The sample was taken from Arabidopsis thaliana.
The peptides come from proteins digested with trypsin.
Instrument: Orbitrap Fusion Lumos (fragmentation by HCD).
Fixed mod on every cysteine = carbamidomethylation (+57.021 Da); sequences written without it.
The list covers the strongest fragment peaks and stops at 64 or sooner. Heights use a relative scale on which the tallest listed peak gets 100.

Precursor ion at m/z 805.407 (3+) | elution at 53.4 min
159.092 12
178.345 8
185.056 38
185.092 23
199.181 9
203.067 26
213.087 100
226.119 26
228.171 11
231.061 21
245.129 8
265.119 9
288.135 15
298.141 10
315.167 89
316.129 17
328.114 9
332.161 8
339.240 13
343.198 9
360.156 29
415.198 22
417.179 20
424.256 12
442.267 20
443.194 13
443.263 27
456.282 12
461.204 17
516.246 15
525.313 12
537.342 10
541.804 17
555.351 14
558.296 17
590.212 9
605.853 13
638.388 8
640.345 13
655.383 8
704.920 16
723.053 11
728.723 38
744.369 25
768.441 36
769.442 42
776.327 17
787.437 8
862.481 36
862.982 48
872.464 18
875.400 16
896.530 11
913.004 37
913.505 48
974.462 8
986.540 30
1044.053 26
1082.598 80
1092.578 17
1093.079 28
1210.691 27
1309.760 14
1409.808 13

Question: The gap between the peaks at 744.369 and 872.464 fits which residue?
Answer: The step is 128.095; lysine (K) has residue mass 128.095 and matches it.

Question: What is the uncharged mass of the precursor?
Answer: Taking the proton mass 1.00728 off the m/z and then multiplying by 3 gives 2413.199 Da.

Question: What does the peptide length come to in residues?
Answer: 20 residues in total.

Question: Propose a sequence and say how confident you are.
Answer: DDPDFTWEVVKPLKWDKPQA (99%)

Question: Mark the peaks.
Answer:
immonium W	159.092
internal-DP-CO	185.092
a2	203.067
internal-DP	213.087
internal-PQ	226.119
internal-VK	228.171
b2	231.061
internal-TW	288.135
y3-NH3	298.141
y3	315.167
internal-WE	316.129
b3	328.114
internal-KPL	339.240
internal-PDF	360.156
internal-WEV	415.198
internal-TWE	417.179
y4	443.263
internal-EVVK	456.282
internal-PDFT	461.204
internal-TWEV	516.246
y9++	541.804
b5	590.212
y10++	605.853
internal-PLKWD	640.345
y11++	655.383
y12++	704.920
y18+++	728.723
y6	744.369
internal-PLKWDK	768.441
y13++	769.442
internal-PDFTWE	776.327
y14++	862.481
y14++ isotope	862.982
y7	872.464
y15++	913.004
y15++ isotope	913.505
y16++	986.540
y17++	1044.053
y9	1082.598
y18++	1092.578
y18++ isotope	1093.079
y10	1210.691
y11	1309.760